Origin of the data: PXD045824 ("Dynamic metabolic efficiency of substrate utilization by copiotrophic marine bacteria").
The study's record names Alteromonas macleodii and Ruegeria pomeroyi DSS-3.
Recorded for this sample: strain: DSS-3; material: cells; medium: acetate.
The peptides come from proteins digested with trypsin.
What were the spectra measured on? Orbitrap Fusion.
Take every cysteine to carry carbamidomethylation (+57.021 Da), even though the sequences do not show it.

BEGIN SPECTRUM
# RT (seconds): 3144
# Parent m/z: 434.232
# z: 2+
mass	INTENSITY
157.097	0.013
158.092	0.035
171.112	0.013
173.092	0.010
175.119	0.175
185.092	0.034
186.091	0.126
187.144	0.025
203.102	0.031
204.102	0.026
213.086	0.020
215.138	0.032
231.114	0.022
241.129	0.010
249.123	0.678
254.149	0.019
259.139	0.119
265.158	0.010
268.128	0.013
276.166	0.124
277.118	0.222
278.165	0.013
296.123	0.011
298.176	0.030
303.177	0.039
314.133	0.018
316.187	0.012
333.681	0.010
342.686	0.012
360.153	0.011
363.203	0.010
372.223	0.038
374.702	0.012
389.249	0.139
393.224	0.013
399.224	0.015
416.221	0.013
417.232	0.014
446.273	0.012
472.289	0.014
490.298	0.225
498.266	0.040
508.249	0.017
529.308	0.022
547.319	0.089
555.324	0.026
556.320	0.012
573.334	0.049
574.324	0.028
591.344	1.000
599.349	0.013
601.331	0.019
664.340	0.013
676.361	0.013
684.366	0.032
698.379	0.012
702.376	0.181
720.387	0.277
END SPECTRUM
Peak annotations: y1 = 175.119; y2 = 276.166; y3 = 389.249; y4 = 490.298; y5 = 591.344; y6 = 720.387; b2 = 277.118; y1-NH3 = 158.092; y2-NH3 = 259.139; y3-NH3 = 372.223; y4-H2O = 472.289; y5-H2O = 573.334; y5-NH3 = 574.324; y6-H2O = 702.376; b3-H2O = 360.153; a2 = 249.123; TT-H2O internal = 185.092; TI-CO internal = 187.144; TT internal = 203.102; TI internal = 215.138; TTI-H2O internal = 298.176; TTI internal = 316.187; TTIT internal = 417.232
Putative peptide: FETTITR (prob. 0.99)
Elemental formula: C38H62N10O13
Calculated monoisotopic mass: 866.4498 Da
Explained intensity: 82%
Backbone bonds with an ion: 6 of 6
Protein match: Citrate synthase (gltA, Q5LRH1)
Neutral mass: 866.449 Da